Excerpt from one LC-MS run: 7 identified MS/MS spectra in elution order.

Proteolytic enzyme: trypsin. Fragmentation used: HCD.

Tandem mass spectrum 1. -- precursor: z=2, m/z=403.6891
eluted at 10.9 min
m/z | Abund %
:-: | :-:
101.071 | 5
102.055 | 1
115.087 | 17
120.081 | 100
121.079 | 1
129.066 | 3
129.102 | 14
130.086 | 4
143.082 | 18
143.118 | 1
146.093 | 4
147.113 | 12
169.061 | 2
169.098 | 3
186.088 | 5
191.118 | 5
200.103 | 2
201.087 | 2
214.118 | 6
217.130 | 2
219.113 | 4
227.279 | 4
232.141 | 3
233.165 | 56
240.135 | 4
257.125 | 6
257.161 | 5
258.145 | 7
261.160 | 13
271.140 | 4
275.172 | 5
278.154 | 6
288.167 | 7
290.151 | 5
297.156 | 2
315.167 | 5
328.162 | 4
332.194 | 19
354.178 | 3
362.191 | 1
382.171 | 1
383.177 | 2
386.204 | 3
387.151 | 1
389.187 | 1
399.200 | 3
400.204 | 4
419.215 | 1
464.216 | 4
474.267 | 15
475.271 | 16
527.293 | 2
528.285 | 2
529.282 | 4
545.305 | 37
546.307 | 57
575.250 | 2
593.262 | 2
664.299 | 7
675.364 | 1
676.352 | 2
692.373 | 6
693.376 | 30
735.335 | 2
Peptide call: AAAEGEMK
Confidence: 90%
Other possibilities: none
Explained peaks: 147.113 -> y1; 278.154 -> y2; 464.216 -> y4; 593.262 -> y5; 664.299 -> y6; 735.335 -> y7; 143.082 -> b2; 214.118 -> b3; 129.102 -> y1-H2O; 130.086 -> y1-NH3; 389.187 -> y3-H2O; 575.250 -> y5-H2O; 382.171 -> b5-H2O; 115.087 -> a2; 102.055 -> immonium E
Likely also present: LFAAAGQK/2 at m/z 403.23, with 261.160 -> b2; 275.172 -> y2; 332.194 -> y3; 474.267 -> y5; 545.305 -> y6; 692.373 -> y7

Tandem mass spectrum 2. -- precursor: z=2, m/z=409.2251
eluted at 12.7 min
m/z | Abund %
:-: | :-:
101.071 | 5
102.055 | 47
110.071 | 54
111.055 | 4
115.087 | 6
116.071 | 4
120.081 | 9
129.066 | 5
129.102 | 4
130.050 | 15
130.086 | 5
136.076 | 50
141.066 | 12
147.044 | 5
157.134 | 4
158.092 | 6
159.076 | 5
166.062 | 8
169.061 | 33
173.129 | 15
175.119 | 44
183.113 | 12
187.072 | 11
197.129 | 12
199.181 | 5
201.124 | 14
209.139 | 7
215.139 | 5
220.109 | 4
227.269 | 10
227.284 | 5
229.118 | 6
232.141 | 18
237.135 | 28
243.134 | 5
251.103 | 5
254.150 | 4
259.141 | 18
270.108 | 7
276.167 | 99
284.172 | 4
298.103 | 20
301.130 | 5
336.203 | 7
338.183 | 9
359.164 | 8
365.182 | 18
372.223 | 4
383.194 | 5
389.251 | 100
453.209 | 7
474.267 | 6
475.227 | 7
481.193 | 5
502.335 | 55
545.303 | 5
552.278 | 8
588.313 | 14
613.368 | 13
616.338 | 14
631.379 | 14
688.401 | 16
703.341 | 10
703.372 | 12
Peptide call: EGELITR
Confidence: 99%
Other possibilities: none
Explained peaks: 175.119 -> y1; 276.167 -> y2; 389.251 -> y3; 502.335 -> y4; 631.379 -> y5; 688.401 -> y6; 187.072 -> b2; 158.092 -> y1-NH3; 259.141 -> y2-NH3; 372.223 -> y3-NH3; 613.368 -> y5-H2O; 169.061 -> b2-H2O; 298.103 -> b3-H2O; 102.055 -> a1; 159.076 -> a2; 197.129 -> int IT-H2O; 215.139 -> int IT; 243.134 -> int EL

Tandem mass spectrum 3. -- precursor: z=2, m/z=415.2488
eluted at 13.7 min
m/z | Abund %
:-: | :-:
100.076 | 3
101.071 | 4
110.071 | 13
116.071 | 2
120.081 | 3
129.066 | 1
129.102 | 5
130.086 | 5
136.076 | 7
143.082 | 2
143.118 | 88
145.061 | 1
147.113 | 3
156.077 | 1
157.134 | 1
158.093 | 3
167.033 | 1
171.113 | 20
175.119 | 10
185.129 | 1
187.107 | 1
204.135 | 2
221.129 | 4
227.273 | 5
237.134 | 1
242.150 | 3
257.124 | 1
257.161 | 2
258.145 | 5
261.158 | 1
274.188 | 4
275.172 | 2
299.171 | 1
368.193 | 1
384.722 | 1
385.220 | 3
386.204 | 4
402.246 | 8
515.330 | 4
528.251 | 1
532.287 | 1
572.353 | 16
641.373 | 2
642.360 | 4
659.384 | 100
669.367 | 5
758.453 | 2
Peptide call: AVSGLQVR
Confidence: 99%
Other possibilities: none
Explained peaks: 175.119 -> y1; 274.188 -> y2; 402.246 -> y3; 515.330 -> y4; 572.353 -> y5; 659.384 -> y6; 758.453 -> y7; 171.113 -> b2; 258.145 -> b3; 158.093 -> y1-NH3; 257.161 -> y2-NH3; 385.220 -> y3-NH3; 641.373 -> y6-H2O; 642.360 -> y6-NH3; 143.118 -> a2; 145.061 -> int SG; 187.107 -> int VS; 242.150 -> int LQ; 299.171 -> int GLQ; 386.204 -> int SGLQ; 101.071 -> immonium Q

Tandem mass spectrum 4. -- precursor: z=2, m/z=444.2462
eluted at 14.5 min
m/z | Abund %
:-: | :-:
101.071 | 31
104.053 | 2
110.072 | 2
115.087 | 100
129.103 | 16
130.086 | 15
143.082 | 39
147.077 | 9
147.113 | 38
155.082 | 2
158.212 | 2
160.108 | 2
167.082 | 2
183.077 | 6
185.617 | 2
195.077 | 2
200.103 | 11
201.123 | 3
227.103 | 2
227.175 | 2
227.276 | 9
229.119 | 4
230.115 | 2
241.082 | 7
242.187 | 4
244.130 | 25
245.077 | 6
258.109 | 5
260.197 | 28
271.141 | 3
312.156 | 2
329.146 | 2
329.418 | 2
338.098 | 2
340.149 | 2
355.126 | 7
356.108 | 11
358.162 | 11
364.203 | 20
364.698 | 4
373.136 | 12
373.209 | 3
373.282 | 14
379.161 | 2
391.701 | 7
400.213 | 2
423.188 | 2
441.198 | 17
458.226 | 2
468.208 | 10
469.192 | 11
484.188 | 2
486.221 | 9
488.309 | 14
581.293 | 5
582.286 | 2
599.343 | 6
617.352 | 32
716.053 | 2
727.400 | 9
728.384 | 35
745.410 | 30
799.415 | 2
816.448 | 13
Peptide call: AAQEDILK
Confidence: 99%
Other possibilities: none
Explained peaks: 147.113 -> y1; 260.197 -> y2; 373.282 -> y3; 488.309 -> y4; 617.352 -> y5; 745.410 -> y6; 373.209 -> y6^2; 816.448 -> y7; 143.082 -> b2; 271.141 -> b3; 129.103 -> y1-H2O; 130.086 -> y1-NH3; 242.187 -> y2-H2O; 599.343 -> y5-H2O; 727.400 -> y6-H2O; 728.384 -> y6-NH3; 364.203 -> y6-H2O^2; 364.698 -> y6-NH3^2; 799.415 -> y7-NH3; 400.213 -> y7-NH3^2; 115.087 -> a2; 200.103 -> int AQ; 201.123 -> int DI-CO; 227.175 -> int IL; 229.119 -> int DI; 230.115 -> int QE-CO; 245.077 -> int ED; 258.109 -> int QE; 329.146 -> int AQE; 340.149 -> int EDI-H2O; 355.126 -> int QED-H2O; 358.162 -> int EDI; 373.136 -> int QED; 486.221 -> int QEDI; 101.071 -> immonium Q

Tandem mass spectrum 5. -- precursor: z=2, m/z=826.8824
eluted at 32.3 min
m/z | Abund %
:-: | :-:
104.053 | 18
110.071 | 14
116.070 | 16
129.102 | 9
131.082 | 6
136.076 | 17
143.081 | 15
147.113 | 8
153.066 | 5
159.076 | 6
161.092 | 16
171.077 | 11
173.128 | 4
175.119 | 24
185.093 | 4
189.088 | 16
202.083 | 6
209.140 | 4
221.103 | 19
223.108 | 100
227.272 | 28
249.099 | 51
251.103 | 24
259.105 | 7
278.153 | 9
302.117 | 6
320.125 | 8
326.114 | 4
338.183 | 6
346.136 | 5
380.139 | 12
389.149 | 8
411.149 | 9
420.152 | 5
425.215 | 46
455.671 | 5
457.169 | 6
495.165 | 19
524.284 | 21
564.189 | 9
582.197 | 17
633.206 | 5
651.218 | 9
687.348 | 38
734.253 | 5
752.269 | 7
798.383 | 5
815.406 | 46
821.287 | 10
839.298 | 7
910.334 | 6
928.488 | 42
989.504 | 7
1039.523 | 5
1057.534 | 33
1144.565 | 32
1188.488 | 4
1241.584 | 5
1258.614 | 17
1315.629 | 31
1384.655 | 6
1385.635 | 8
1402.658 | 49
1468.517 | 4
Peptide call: SYSGNSELQYVSYR
Confidence: 99%
Other possibilities: none
Explained peaks: 175.119 -> y1; 338.183 -> y2; 425.215 -> y3; 524.284 -> y4; 687.348 -> y5; 815.406 -> y6; 928.488 -> y7; 1057.534 -> y8; 1144.565 -> y9; 1258.614 -> y10; 1315.629 -> y11; 1402.658 -> y12; 251.103 -> b2; 798.383 -> y6-NH3; 1039.523 -> y8-H2O; 1241.584 -> y10-NH3; 1384.655 -> y12-H2O; 1385.635 -> y12-NH3; 320.125 -> b3-H2O; 223.108 -> a2; 202.083 -> int NS; 259.105 -> int SGN; 346.136 -> int SGNS; 136.076 -> immonium Y

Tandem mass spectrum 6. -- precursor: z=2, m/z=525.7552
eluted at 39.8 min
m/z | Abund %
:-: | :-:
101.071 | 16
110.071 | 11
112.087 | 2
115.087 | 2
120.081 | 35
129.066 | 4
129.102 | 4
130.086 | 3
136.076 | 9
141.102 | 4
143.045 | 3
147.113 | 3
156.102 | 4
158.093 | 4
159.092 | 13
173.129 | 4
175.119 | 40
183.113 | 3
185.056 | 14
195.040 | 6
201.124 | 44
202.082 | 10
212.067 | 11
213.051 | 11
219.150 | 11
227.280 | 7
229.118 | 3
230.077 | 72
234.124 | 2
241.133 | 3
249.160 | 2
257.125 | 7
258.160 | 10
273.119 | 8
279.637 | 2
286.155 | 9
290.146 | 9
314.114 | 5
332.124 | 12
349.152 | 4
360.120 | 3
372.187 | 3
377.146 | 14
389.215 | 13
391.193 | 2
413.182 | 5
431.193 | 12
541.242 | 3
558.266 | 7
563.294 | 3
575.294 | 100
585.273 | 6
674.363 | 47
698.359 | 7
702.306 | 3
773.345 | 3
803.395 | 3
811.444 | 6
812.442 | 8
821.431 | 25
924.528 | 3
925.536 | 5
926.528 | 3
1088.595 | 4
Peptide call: DNFVWVDR
Confidence: 99%
Other possibilities: none
Explained peaks: 175.119 -> y1; 290.146 -> y2; 389.215 -> y3; 575.294 -> y4; 674.363 -> y5; 821.431 -> y6; 230.077 -> b2; 377.146 -> b3; 158.093 -> y1-NH3; 273.119 -> y2-NH3; 372.187 -> y3-NH3; 558.266 -> y4-NH3; 279.637 -> y4-NH3^2; 212.067 -> b2-H2O; 213.051 -> b2-NH3; 360.120 -> b3-NH3; 202.082 -> a2; 349.152 -> a3; 258.160 -> int VW-CO; 286.155 -> int VW; 112.087 -> immonium R-NH3; 120.081 -> immonium F; 159.092 -> immonium W
Likely also present: DIGAQYIIIGHSER/3 at m/z 524.61, with 229.118 -> b2; 391.193 -> y3; 585.273 -> y5; 698.359 -> y6; 811.444 -> y7; 924.528 -> y8

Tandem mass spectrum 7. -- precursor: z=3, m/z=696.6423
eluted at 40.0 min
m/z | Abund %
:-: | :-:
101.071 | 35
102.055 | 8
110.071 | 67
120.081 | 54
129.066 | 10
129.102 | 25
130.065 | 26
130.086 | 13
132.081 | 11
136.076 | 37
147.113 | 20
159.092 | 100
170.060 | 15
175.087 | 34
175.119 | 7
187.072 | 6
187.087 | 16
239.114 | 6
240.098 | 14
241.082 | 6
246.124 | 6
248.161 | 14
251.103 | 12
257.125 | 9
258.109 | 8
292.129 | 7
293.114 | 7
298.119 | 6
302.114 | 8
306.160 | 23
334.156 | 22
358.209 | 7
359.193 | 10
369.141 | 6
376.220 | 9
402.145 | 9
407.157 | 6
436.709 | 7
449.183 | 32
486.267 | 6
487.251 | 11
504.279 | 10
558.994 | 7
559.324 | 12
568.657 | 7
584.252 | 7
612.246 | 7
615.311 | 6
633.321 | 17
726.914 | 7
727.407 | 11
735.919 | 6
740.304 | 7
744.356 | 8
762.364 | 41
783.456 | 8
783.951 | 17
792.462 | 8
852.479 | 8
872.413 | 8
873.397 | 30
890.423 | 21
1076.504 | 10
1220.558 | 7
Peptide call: FWDYQQGSWQEEQQTK
Confidence: 99%
Other possibilities: none
Explained peaks: 147.113 -> y1; 248.161 -> y2; 376.220 -> y3; 504.279 -> y4; 633.321 -> y5; 762.364 -> y6; 890.423 -> y7; 1076.504 -> y8; 1220.558 -> y10; 334.156 -> b2; 449.183 -> b3; 612.246 -> b4; 740.304 -> b5; 129.102 -> y1-H2O; 130.086 -> y1-NH3; 358.209 -> y3-H2O; 359.193 -> y3-NH3; 486.267 -> y4-H2O; 487.251 -> y4-NH3; 615.311 -> y5-H2O; 744.356 -> y6-H2O; 872.413 -> y7-H2O; 873.397 -> y7-NH3; 436.709 -> y7-H2O^2; 306.160 -> a2; 584.252 -> a4; 240.098 -> int QE-H2O; 257.125 -> int QQ; 258.109 -> int QE; 292.129 -> int YQ; 302.114 -> int WD; 407.157 -> int DYQ; 101.071 -> immonium Q; 102.055 -> immonium E; 120.081 -> immonium F; 136.076 -> immonium Y; 159.092 -> immonium W